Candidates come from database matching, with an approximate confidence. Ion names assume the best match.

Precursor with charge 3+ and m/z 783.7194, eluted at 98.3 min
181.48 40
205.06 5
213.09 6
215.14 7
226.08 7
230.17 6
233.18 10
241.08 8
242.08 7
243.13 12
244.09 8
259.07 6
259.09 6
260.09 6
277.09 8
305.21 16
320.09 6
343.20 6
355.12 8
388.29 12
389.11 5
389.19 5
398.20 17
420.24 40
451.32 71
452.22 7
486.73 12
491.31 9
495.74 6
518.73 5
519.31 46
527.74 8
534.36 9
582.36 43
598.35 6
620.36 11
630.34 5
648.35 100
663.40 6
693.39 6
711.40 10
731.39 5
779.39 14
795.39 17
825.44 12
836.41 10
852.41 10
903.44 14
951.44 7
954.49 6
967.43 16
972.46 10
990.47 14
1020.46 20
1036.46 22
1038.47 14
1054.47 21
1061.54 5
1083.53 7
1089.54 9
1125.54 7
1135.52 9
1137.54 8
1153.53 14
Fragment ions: 205.06: internal-M(+15.99)G | 215.14: internal-IE-CO | 226.08: internal-EN-H2O | 241.08: internal-EE-H2O | 242.08: internal-GN(+0.98)S-H2O | 243.13: internal-IE | 244.09: internal-EN | 259.07: internal-EM(+15.99)-H2O | 259.09: internal-EE | 260.09: internal-GN(+0.98)S | 277.09: internal-EM(+15.99) | 305.21: cleaved tag | 320.09: internal-M(+15.99)GN(+0.98) | 420.24: b1 | 451.32: y1 | 491.31: a2 | 519.31: b2 | 582.36: y2 | 620.36: a3 | 630.34: b3-H2O | 648.35: b3 | 693.39: y3-H2O | 711.40: y3 | 731.39: b4-CH4SO | 795.39: b4 | 825.44: y4 | 852.41: b5 | 903.44: b6-CH4SO | 954.49: y5 | 967.43: b6 | 990.47: b7-CH4SO | 1036.46: b7-H2O | 1054.47: b7 | 1083.53: y6 | 1089.54: b8-CH4SO | 1125.54: a8 | 1135.52: b8-H2O | 1153.53: b8
Call: (+304.21)-DVEM(+15.99)GN(+0.98)SVIEENEMK(+304.21)
Assignment confidence: 99%
Elemental formula: C85[13C]14H163N19[15N]4O37S2 | Calculated monoisotopic mass: 2348.1373 Da | Mass error: -0.4 ppm | Matched intensity: 71% | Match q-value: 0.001 | Neutral mass: 2348.136 Da | Stretches of unproven order: none

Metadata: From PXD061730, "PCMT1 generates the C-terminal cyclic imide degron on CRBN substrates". Organisms in this study: Homo sapiens and Mus musculus. Sample conditions: run type: fraction series; material: hippocampus; tmt channels: wild type and Crbn knockout mice (4 each); fraction: 4. The digesting enzyme was trypsin. The mass spectrometer used was Orbitrap Eclipse, with HCD as the fragmentation method.